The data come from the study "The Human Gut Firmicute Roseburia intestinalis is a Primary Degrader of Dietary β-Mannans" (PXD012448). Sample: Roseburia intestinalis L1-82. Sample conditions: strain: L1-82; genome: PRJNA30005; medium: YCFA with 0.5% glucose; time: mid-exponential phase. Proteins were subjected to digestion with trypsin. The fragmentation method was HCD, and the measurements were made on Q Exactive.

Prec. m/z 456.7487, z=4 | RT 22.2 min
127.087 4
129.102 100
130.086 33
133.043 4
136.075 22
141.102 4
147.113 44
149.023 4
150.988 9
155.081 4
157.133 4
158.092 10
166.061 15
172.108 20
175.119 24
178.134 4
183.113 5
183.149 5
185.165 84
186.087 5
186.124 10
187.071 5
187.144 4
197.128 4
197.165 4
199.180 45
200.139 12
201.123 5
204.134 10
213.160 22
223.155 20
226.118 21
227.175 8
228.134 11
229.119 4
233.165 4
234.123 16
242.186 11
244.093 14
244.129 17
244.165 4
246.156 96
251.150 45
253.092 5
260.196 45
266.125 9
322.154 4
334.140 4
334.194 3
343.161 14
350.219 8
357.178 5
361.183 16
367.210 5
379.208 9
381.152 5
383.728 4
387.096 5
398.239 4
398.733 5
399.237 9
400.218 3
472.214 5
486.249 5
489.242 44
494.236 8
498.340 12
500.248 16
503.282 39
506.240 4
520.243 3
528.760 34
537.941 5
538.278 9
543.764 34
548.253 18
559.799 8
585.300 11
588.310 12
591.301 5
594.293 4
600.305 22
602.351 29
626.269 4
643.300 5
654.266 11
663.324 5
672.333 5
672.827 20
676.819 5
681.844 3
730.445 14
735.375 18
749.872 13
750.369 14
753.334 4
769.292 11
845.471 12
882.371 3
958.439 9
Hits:
1. LVLHQDC(+57.02)IDKVGGELK (99%)
Formula: C79H134N22O25S
Theoretical neutral mass: 1822.9611 Da
Share of listed intensity explained: 41%
Organism: Roseburia intestinalis
Stretches of unproven order: L1-V2, H4-D6, C7-I8, G12-E14
Peak assignments: 129.102 is y1-H2O | 185.165 is a2 | 260.196 is y2 | 147.113 is y1 | 503.282 is y5 | 130.086 is y1-NH3 | 602.351 is y6 | 213.160 is b2 | 672.827 is y12-NH3++ | 500.248 is y13+++ | 244.093 is int. GGE | 730.445 is y7 | 750.369 is y13++ isotope | 343.161 is int. VGGE | 749.872 is y13++ | 845.471 is y8 | 242.186 is y2-H2O | 379.208 is int. LHQ | 538.278 is y14+++ isotope | 350.219 is int. VLH | 494.236 is int. LHQD | 559.799 is y10++ | 357.178 is int. GGEL | 537.941 is y14+++ | 672.333 is y12-H2O++ | 381.152 is int. HQD | 133.043 is imm C(cam) | 400.218 is int. DKVG